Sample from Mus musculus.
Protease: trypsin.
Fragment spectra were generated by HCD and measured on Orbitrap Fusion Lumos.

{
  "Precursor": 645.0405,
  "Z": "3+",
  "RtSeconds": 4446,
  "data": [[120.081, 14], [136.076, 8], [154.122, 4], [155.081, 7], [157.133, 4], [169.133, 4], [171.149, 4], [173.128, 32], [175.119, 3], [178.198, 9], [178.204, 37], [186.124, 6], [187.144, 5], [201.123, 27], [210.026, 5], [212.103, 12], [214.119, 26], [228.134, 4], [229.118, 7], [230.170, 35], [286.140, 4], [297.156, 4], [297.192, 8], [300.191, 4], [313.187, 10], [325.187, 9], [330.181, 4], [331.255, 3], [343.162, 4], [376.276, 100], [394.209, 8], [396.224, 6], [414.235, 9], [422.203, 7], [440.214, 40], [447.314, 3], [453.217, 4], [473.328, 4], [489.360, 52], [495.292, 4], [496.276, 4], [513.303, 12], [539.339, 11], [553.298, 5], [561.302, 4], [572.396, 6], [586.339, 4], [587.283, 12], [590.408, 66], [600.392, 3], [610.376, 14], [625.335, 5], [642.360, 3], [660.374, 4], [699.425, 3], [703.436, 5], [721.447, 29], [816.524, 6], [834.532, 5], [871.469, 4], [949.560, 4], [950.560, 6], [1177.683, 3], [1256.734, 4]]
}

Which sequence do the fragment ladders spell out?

A precursor at m/z 645.0405 with charge 3+ means a neutral mass of 1932.100 Da.

With water plus a proton (19.018) as the starting point, the y ladder from the C-terminus reads:
y1 376.276: +357.258 = K(+229.16)
y2 489.360: +113.084 = L/I
y3 590.408: +101.048 = T
y4 721.447: +131.039 = M
y5 834.532: +113.085 = L/I
y6 949.560: +115.028 = D
End of the y ladder to MH+: 983.55 = a stretch of undetermined residues

b series (read from the N-terminus; start 1.007, a proton):
b2 201.123: +200.116 = a mass that would fit L/I + S, or T + V
b3 300.191: +99.068 = V
b4 414.235: +114.044 = N
b5 513.303: +99.068 = V
b6 660.374: +147.071 = F
b 871.469: +211.095 = a mass that would fit N + P

From b 871.469, y 949.560 and the neutral mass: 113.09 = L/I

Combined: [gap 200.116]VNVF[gap 211.095]LDLMTLK[+229.1629]. These steps give only the mass of each gap. I and L are not distinguished.

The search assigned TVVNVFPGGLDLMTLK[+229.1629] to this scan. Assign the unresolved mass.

TV weighs 200.116, for the gap of 200.116.
PGG weighs 211.096, for the gap of 211.095.
The whole peptide comes to 1932.096 Da, against 1932.100 measured.

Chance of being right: 0.99
Interpreted peaks:
ion	m/z
y1	376.276
y3	590.408
y2	489.360
int(PGGLD)	440.214
whole tag	230.170
a2	173.128
y4	721.447
b2	201.123
int(VN)	214.119
imm(F)	120.081
int(PGG)	212.103
b5	513.303
int(VVN)	313.187
b4	414.235
int(PGGL)	325.187
int(PG)	155.081
int(LD)	229.118
int(VN-CO)	186.124
b4-H2O	396.224
y5-H2O	816.524
y3-H2O	572.396
y5	834.532
int(PGGLDL)	553.298
y4-H2O	703.436
b9	871.469
b5-H2O	495.292
int(GGL)	228.134
int(GGLD)	343.162
b6	660.374
y6	949.560
b3	300.191
b5-NH3	496.276
int(GLD)	286.140
b6-H2O	642.360